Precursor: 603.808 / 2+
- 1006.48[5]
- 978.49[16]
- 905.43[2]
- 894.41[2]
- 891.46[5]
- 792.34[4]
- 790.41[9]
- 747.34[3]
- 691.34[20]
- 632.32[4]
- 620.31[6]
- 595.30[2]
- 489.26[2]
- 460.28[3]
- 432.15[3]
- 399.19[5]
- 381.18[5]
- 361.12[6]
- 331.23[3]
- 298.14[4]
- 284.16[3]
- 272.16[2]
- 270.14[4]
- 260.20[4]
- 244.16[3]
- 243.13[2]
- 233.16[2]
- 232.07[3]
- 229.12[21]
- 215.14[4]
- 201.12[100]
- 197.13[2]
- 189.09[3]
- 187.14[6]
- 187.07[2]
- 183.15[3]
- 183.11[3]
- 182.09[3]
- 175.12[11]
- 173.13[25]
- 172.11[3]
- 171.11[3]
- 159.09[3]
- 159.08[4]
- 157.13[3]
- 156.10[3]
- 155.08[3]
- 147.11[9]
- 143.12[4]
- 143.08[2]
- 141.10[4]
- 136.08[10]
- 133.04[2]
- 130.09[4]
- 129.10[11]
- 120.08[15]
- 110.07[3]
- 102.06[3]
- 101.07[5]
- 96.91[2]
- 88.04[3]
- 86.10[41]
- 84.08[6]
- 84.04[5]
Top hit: DISTVAC[+57.0215]EALK, 99%
Modifications: carbamidomethylation on C7 | Theoretical neutral mass: 1205.5962 Da | Share of listed intensity explained: 66% | Bonds covered: 9 of 10 | Measured neutral mass: 1205.601 Da
Identified fragments:
imm E-H2O 84.04
imm K-NH3 84.08
imm L/I 86.10
a1 88.04
imm E 102.06
y1-H2O 129.10
y1-NH3 130.09
imm C(cam) 133.04
internal-VA-CO 143.12
y1 147.11
internal-VA 171.11
internal-ST 189.09
a2 201.12
b2 229.12
internal-AC[+57.0215] 232.07
y2 260.20
internal-TVA 272.16
b3-H2O 298.14
y3 331.23
internal-AC[+57.0215]E 361.12
b4-H2O 399.19
internal-AC[+57.0215]EA 432.15
y4 460.28
precursor-NH3²⁺ 595.30
y5 620.31
y6 691.34
b7 747.34
y7 790.41
y8 891.46
y9 978.49

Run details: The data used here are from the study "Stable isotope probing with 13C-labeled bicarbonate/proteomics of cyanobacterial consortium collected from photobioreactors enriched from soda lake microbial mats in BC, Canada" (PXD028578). Stable isotope probing with 13C-bicarbonate combined with metaproteomics was used to follow carbon transfer from the cyanobacterium Candidatus Phormidium alkaliphilum to heterotrophic members of an alkaliphilic soda-lake consortium. Cultures from a stirred photobioreactor received 2% 13C bicarbonate under a 16:8 h light:dark cycle. Samples were taken initially and at the end of each day and night over two days. Cell pellets lysed in SDT buffer with bead beating and heating; FASP tryptic digestion; nanoLC on 50 cm PepMap C18 column, 260 min gradient, Q Exactive Plus Orbitrap; 13C/12C of peptides by Calis-p. The sample: organism: cyanobacterial consortium (Candidatus Phormidium alkaliphilum with heterotrophic bacteria); material: cell pellet; treatment: 13C-bicarbonate (2% 13C); setting: stirred photobioreactor, 16:8 h light:dark. Digestion was done with trypsin. Fragmentation type: HCD.